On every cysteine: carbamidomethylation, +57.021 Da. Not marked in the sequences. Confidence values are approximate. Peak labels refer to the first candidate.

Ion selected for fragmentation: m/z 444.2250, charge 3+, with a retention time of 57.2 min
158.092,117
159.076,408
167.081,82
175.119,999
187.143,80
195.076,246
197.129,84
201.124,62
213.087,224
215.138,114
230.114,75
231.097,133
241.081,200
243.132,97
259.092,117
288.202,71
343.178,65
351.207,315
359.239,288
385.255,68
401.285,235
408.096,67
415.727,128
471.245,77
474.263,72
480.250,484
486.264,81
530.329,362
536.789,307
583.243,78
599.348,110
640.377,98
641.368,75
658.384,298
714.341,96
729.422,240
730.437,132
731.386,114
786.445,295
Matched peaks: 175.119 y1 +R; 359.239 y3 +IA; 474.263 y4 +D; 351.207 y6++ +AR; 415.727 y7++ +E; 480.250 y8++ +E; 536.789 y9++ +L; 259.092 b2 +EE; 158.092 y1-NH3; 471.245 y8-H2O++; 241.081 b2-H2O; 231.097 a2; 215.138 internal EL-CO; 243.132 internal EL
Putative IDs:
#1 EELEEARDIAR (very strong, 99%)
Modifications: none | Mass error: +0.5 ppm | Bond coverage: 7 of 10 | From protein: Eukaryotic translation initiation factor 4 gamma 1 (EIF4G1, Q04637)

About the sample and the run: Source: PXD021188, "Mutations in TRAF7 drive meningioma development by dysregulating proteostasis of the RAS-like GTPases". The analysed material came from Homo sapiens. Digestion protease: trypsin. Spectra from Q Exactive HF.